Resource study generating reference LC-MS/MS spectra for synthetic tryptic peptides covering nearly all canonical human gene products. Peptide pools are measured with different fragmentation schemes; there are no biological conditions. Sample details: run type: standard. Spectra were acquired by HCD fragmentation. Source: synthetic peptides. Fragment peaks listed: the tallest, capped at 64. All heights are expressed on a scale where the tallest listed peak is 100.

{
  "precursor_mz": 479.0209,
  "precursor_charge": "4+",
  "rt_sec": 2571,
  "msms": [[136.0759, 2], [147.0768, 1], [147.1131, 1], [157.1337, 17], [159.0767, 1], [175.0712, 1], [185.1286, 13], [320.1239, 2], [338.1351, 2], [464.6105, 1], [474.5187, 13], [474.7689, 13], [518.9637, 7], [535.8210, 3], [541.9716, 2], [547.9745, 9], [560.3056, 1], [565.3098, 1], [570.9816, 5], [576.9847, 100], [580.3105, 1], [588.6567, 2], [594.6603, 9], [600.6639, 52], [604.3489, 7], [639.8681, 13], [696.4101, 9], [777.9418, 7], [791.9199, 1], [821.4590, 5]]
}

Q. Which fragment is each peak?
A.
147.1131 → y1 +K
560.3056 → y5
535.8210 → y9^2+
604.3489 → y10^2+ +H
639.8681 → y11^2+ +A
696.4101 → y12^2+ +I
464.6105 → y12^3+
777.9418 → y13^2+ +Y
518.9637 → y13^3+
821.4590 → y14^2+ +S
547.9745 → y14^3+
576.9847 → y15^3+ +S
600.6639 → y16^3+ +A
185.1286 → b2 +LA
157.1337 → a2
474.5187 → precursor-18^4+
474.7689 → precursor-17^4+
147.0768 → internal SS-28
159.0767 → internal AS
175.0712 → internal SS
320.1239 → internal SSY-18
338.1351 → internal SSY
136.0759 → Imm-Y

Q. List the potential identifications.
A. LASSYIAHLRQILANDK (prob. 0.99)

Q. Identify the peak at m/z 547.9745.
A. The signal at m/z 547.9745 is annotated y14^3+: the last 14 residues (SYIAHLRQILANDK), charge 3+.

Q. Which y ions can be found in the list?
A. y1, y5, y9, y10, y11, y12, y13, y14, y15 and y16.

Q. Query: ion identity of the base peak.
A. The ion observed at m/z 576.9847 is y15^3+. It represents the last 15 residues (SSYIAHLRQILANDK), charge 3+.